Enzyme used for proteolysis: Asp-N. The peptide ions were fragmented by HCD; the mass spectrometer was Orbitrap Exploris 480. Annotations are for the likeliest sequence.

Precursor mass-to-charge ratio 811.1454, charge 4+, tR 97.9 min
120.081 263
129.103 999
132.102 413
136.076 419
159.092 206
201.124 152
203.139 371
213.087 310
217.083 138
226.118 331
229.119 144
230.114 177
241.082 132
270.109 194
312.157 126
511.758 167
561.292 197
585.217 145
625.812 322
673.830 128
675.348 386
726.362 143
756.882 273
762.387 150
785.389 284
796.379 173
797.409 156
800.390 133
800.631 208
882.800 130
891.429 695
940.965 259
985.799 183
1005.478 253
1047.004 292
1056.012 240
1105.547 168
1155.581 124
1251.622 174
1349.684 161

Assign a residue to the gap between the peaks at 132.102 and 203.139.
The step is 71.037; alanine (A) has residue mass 71.037 and matches it.

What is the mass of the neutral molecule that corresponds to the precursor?
3240.552 Da, found by subtracting 1.00728 from the m/z and multiplying the difference by 4.

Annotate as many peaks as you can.
y(1)	132.102
Y immonium	136.076
internal TV	201.124
y(2)	203.139
internal PD	213.087
internal DT	217.083
b(2)-H2O	226.118
internal VE	229.119
internal TQ	230.114
internal GPD	270.109
internal PDV	312.157
b(8)++	511.758
b(9)++	561.292
b(10)++	625.812
b(11)++	675.348
b(5)	726.362
b(12)++	756.882
b(13)++	785.389
b(15)++	891.429
b(16)++	940.965
b(17)++	1005.478
b(18)-H2O++	1047.004
b(18)++	1056.012
b(19)++	1105.547
b(11)	1349.684

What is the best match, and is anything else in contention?
DKRYYPQAVEVYGPDVETVVQEEDTQAL
Est. probability: 0.99

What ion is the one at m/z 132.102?
The peak at m/z 132.102 is assigned to y(1), which represents the last residue (L), charge 1+.

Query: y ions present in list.
y1 and y2.

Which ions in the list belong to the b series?
b5, b8, b9, b10, b11, b12, b13, b15, b16, b17, b18 and b19.